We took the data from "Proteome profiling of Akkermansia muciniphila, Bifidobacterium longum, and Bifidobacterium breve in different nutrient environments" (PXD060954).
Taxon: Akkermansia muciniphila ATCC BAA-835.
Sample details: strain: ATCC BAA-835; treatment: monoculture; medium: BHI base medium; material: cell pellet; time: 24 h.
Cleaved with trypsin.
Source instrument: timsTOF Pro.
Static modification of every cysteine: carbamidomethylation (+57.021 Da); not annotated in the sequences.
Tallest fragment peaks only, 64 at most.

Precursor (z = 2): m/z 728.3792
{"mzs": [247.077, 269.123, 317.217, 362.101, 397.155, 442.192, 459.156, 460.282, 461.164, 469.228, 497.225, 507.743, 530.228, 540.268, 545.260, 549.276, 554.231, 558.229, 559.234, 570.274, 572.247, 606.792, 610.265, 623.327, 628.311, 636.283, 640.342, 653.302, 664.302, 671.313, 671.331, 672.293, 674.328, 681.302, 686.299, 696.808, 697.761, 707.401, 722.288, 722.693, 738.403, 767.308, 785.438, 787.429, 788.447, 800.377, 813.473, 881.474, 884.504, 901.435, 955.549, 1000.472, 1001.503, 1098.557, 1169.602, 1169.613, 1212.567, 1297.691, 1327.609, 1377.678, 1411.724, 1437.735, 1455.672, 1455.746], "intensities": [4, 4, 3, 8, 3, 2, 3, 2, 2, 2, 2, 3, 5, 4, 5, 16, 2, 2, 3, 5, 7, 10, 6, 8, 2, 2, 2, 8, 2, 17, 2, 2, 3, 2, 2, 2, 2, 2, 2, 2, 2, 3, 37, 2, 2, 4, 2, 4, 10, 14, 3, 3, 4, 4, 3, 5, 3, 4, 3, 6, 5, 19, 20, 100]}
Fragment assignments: y3 317.217, y7 785.438, y8 884.504, y9 955.549, y11 1169.613, y12 1297.691, b6 572.247, b7 671.313, y12-H2O²⁺ 640.342, b3-H2O 269.123, b6-H2O 554.231, b7-H2O 653.302, parent 1455.746, int(PIEE) 469.228, int(PIEEA) 540.268
Suggested sequence: GTQMT(-18.01)AVPIEEAVK [very low, 35%]
Precursor neutral mass: 1454.744 Da